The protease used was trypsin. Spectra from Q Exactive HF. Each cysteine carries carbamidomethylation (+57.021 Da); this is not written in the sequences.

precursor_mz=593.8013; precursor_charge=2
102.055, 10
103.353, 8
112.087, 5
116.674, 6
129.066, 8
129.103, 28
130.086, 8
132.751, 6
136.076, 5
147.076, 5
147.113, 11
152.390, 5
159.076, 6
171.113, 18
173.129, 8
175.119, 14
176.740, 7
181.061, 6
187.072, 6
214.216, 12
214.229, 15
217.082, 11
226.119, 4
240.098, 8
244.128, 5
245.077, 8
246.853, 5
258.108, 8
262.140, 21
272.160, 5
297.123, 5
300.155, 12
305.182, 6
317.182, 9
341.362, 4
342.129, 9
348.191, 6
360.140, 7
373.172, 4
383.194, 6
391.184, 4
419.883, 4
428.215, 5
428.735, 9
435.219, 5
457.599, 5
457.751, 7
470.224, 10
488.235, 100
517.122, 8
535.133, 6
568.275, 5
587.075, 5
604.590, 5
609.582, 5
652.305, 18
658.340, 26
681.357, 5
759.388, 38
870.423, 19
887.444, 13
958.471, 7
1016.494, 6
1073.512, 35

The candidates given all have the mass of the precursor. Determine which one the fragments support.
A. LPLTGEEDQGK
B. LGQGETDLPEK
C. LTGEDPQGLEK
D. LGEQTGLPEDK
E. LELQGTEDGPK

Answer: D, LGEQTGLPEDK.

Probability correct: 99%
Identified fragments: 102.055 Imm-E; 129.103 y1-H2O; 130.086 y1-NH3; 147.113 y1; 159.076 internal TG; 171.113 b2; 187.072 internal GE; 217.082 internal ED-CO; 240.098 internal EQ-H2O; 244.128 y2-H2O; 245.077 internal ED; 258.108 internal EQ; 262.140 y2; 272.160 a3; 300.155 b3; 342.129 internal PED; 373.172 y3-H2O; 391.184 y3; 428.215 b4; 435.219 y8-H2O^2+; 470.224 y4-H2O; 488.235 y4; 568.275 b6-H2O; 658.340 y6; 681.357 b7-H2O; 759.388 y7; 870.423 y8-NH3; 887.444 y8; 1016.494 y9; 1073.512 y10